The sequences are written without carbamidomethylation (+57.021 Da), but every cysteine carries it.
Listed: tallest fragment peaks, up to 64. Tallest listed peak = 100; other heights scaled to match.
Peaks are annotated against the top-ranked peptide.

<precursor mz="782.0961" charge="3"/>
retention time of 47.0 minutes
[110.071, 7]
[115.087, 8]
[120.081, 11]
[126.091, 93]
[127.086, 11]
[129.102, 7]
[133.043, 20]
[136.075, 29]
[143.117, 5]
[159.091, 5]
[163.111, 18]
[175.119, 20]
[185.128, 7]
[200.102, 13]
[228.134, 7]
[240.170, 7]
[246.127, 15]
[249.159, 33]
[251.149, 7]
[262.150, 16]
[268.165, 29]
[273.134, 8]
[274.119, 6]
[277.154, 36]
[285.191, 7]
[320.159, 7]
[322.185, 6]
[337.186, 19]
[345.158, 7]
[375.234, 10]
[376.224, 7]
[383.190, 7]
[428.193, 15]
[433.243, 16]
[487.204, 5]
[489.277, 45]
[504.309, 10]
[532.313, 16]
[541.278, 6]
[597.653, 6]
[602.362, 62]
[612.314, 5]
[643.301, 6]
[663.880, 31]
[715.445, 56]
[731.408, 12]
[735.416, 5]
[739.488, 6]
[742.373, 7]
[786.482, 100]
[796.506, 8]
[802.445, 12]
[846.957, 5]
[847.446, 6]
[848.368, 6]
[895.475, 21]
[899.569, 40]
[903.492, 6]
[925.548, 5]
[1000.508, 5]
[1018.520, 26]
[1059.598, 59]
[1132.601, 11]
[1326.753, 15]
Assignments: 175.119 = y1 +R, 262.150 = y2 +S, 375.234 = y3 +L, 489.277 = y4 +N, 602.362 = y5 +L, 715.445 = y6 +L, 786.482 = y7 +A, 899.569 = y8 +I, 1059.598 = y9 +C, 1326.753 = y11 +PK(ac), 663.880 = y11²⁺, 277.154 = b2 +YL, 376.224 = b3 +V, 433.243 = b4 +G, 532.313 = b5 +V, 731.408 = b7 +AQ, 802.445 = b8 +A, 903.492 = b9 +T, 1018.520 = b10 +D, 1000.508 = b10-H2O, 249.159 = a2, 185.128 = internal IA, 200.102 = internal AQ, 228.134 = internal LN, 240.170 = internal PK(ac)-CO, 246.127 = internal CI-CO, 268.165 = internal PK(ac), 274.119 = internal CI, 345.158 = internal CIA, 383.190 = internal DPK(ac), 428.193 = internal PK(ac)C, 541.278 = internal PK(ac)CI, 612.314 = internal PK(ac)CIA, 126.091 = imm. K(ac)-NH3, 133.043 = imm. C(cam), 136.075 = imm. Y, 143.117 = imm. K(ac)
Possible sequences:
#1 YLVGVAQATDPK(ac)CIALLNLSR (confidence 99%)
Chemical formula: C104H174N28O31S
Theoretical neutral mass: 2343.2621 Da
Error: +1.9 ppm
Bonds covered: 17 of 20
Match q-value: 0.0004
Protein: Lipid II isoglutaminyl synthase (glutamine-hydrolyzing) subunit MurT (murT, Q9FCA1)
Taxon: Streptomyces coelicolor

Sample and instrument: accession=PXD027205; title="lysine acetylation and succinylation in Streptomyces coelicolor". The origin of the sample is Streptomyces coelicolor. The study maps lysine acetylation and succinylation in Streptomyces coelicolor and tests how deleting the sirtuin-type deacylases CobB1 and CobB2 changes them. Wild type was profiled for the acetylome, and wild type, ∆SccobB1 and ∆SccobB2 were quantified in three biological replicates after antibody enrichment of acetylated or succinylated peptides. Mycelium from TSB with 50 mM glucose was lysed in urea buffer with deacetylase inhibitors, TCA-precipitated and trypsin-digested. Acetyl- or succinyl-lysine peptides were enriched with antibody beads and run by nanoLC-MS/MS, data-dependent top 20, on a Q Exactive Orbitrap. Sample conditions: strain: M145; material: mycelium cells; medium: TSB with 50 mM glucose; time: log phase, 2 days. Digested with trypsin. How were the spectra acquired? On Q Exactive HF-X, using HCD.